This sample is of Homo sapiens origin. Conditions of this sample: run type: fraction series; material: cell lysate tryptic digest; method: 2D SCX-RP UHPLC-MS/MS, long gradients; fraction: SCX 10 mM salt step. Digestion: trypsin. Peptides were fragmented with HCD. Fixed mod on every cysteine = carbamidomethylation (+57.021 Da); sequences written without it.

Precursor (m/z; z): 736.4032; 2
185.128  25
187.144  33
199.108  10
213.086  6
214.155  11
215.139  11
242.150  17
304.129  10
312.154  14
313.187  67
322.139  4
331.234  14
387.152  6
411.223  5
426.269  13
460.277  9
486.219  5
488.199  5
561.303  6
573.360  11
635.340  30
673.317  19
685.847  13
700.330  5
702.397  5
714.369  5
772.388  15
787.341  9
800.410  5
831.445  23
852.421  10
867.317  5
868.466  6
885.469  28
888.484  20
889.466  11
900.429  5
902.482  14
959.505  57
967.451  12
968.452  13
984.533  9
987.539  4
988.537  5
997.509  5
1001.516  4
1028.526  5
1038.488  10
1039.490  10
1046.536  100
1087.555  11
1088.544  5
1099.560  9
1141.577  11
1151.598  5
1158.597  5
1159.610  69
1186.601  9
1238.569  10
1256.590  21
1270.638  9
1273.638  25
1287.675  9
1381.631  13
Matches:
#1 AIQLSGAEQ(+0.98)LEALK (almost certain, 99%)
Mods: deamidation on Q9; Elemental formula: C64H110N16O23; Theoretical neutral mass: 1470.7930 Da; Error: -0.8 ppm; Intensity explained: 52%; Cleavages seen: 10 of 13
Explained peaks:
mz,ion
185.13,b2+
214.16,internal-IQ-CO
242.15,internal-IQ
313.19,b3+
331.23,y3+
387.15,internal-GAEQ(+0.98)
426.27,b4+
460.28,y4+
573.36,y5+
635.34,y12-H2O++
702.40,y6+
831.45,y7+
902.48,y8+
959.51,y9+
1028.53,y10-H2O+
1046.54,y10+
1141.58,b11+
1159.61,y11+
1287.68,y12+